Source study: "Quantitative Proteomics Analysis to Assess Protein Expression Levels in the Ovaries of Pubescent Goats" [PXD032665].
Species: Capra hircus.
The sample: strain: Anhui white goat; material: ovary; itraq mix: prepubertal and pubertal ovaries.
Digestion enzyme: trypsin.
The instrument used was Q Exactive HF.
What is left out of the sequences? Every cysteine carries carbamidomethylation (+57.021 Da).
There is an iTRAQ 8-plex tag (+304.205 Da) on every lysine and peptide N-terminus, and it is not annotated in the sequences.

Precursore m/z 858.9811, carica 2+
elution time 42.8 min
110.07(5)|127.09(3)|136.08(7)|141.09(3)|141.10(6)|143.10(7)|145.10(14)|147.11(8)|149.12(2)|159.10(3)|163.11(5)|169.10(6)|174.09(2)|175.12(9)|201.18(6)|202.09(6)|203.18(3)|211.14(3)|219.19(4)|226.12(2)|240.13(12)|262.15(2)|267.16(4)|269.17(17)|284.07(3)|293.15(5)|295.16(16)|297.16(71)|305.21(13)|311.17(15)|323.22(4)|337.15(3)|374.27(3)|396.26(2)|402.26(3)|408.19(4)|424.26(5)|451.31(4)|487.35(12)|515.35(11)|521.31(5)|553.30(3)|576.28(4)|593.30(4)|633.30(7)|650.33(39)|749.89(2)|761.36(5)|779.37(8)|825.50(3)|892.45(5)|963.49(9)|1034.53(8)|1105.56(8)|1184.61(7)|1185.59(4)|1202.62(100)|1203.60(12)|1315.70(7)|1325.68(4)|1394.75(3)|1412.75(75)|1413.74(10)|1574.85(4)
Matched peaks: 175.12 is y1, 262.15 is y2, 593.30 is y5, 650.33 is y6, 779.37 is y7, 892.45 is y8, 963.49 is y9, 1034.53 is y10, 1105.56 is y11, 1202.62 is y12, 1315.70 is y13, 402.26 is b1, 515.35 is b2, 408.19 is y3-NH3, 576.28 is y5-NH3, 633.30 is y6-NH3, 761.36 is y7-H2O, 1184.61 is y12-H2O, 1185.59 is y12-NH3, 374.27 is a1, 487.35 is a2, 141.10 is int(PA-CO), 169.10 is int(PA), 211.14 is int(LP), 226.12 is int(GPA), 240.13 is int(PAA), 311.17 is int(PAAA), 424.26 is int(PAAAI), 553.30 is int(PAAAIE), 136.08 is imm. Y, 305.21 is cleaved tag
Peptide matches:
1. PLPAAAIEGPAYSR | 99%
Formula: C71[13C]7H125N20[15N]O22
Share of listed intensity explained: 51%
Bonds covered: 11 of 13
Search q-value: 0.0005